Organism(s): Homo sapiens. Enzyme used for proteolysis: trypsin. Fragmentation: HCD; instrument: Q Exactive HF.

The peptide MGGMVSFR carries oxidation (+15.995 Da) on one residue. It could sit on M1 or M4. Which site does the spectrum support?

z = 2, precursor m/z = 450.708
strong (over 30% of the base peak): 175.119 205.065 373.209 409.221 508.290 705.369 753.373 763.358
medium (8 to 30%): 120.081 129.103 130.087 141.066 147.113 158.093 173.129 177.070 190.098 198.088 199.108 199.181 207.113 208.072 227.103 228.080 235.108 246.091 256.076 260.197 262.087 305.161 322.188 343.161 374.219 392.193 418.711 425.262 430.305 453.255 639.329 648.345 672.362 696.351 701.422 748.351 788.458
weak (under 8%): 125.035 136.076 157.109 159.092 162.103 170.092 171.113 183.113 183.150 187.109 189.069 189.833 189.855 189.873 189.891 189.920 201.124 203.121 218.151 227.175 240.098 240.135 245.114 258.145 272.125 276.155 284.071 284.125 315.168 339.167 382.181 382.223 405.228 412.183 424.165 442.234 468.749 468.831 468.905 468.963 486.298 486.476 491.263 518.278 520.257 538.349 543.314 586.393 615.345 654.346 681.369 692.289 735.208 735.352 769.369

Localization to M1 is in line with b2 at 205.065, y6 at 696.351 and y7 at 753.373; localization to M4 is not. Site = M1; peptide = M(ox)GGMVSFR.

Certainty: 99%
What each peak is: [(120.081, "F immonium"), (141.066, "b2-CH4SO"), (157.109, "y1-H2O"), (158.093, "y1-NH3"), (175.119, "y1"), (177.070, "a2"), (198.088, "b3-CH4SO"), (205.065, "b2"), (246.091, "int. GGM"), (262.087, "b3"), (305.161, "y2-NH3"), (322.188, "y2"), (392.193, "y3-NH3"), (409.221, "y3"), (418.711, "prec-CH4SO^2+"), (491.263, "y4-NH3"), (508.290, "y4"), (639.329, "y5"), (696.351, "y6"), (753.373, "y7")]
Likely co-fragmented peptide: LSDGVAVLK/2 at m/z 451.27, with y1 147.113, b2 201.124, y2 260.197, y4 430.305, y6 586.393, y7 701.422, y8 788.458